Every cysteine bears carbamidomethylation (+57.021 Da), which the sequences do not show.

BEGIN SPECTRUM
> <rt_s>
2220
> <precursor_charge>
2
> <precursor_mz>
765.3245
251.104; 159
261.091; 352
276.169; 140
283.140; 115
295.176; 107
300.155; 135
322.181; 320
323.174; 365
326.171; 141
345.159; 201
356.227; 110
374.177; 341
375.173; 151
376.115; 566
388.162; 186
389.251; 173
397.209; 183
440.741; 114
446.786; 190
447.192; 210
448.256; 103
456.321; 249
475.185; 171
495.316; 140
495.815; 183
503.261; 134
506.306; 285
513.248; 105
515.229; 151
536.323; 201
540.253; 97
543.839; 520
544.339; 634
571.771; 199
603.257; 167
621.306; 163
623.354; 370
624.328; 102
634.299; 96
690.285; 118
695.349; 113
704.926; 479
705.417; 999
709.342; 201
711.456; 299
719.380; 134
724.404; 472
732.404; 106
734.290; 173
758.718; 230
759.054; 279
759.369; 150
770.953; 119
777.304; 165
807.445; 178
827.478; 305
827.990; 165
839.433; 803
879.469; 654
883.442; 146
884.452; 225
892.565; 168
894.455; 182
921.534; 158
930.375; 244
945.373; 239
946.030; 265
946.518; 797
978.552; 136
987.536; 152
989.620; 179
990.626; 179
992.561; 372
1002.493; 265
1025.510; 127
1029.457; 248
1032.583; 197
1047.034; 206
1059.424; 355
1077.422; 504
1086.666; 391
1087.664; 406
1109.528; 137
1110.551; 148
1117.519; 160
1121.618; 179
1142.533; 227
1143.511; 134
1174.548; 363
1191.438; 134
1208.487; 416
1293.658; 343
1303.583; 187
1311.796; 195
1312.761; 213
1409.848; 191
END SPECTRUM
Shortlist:
* MEDVGGTSWNMVGF (prob. 0.75)
Neutral mass: 1528.634 Da
Peak identities: 261.091 -> b2, 322.181 -> y3, 376.115 -> b3, 447.192 -> a4, 475.185 -> b4, 690.285 -> b7, 777.304 -> b8, 945.373 -> b9-H2O, 1059.424 -> b10-H2O, 1077.422 -> b10, 1191.438 -> b11-NH3, 1208.487 -> b11

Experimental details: Origin (species): Myxococcus xanthus DK 1622. The sample: strain: DK1622 background; material: cells. Protein cleavage by trypsin. The instrument in this experiment was Orbitrap Exploris 480; ions were fragmented by HCD.